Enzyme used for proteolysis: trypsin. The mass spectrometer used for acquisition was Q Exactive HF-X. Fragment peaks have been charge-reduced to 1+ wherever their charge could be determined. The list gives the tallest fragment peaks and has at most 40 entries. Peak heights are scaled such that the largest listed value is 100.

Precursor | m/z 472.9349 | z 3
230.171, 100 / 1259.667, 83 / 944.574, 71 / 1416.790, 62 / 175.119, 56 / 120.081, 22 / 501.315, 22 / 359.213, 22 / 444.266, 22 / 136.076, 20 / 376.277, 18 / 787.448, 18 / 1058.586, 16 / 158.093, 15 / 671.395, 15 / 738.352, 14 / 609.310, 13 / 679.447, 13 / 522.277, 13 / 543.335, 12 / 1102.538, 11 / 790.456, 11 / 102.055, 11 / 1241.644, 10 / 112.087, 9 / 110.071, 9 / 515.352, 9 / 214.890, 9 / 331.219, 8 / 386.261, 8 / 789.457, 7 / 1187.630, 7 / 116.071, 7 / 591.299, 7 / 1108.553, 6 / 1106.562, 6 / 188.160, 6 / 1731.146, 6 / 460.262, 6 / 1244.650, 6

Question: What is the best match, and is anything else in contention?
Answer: [TMT6plex]-EYSEFK[TMT6plex]R (confidence 98%)

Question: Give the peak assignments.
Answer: {"cleaved tag": 230.171, "p": 1416.790, "y1": 175.119, "imm F": 120.081, "b1": 359.213, "imm Y": 136.076, "y6": 1058.586, "y1-NH3": 158.093, "b4": 738.352, "b3": 609.310, "y3": 679.447, "b2": 522.277, "imm E": 102.055, "imm R-NH3": 112.087, "y2-NH3": 515.352, "a1": 331.219, "b3-H2O": 591.299}

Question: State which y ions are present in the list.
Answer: y1, y3 and y6.

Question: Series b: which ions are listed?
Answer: b1, b2, b3 and b4.

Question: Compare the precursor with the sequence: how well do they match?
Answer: The deviation from the calculated m/z of 472.9344 is +1.0 ppm.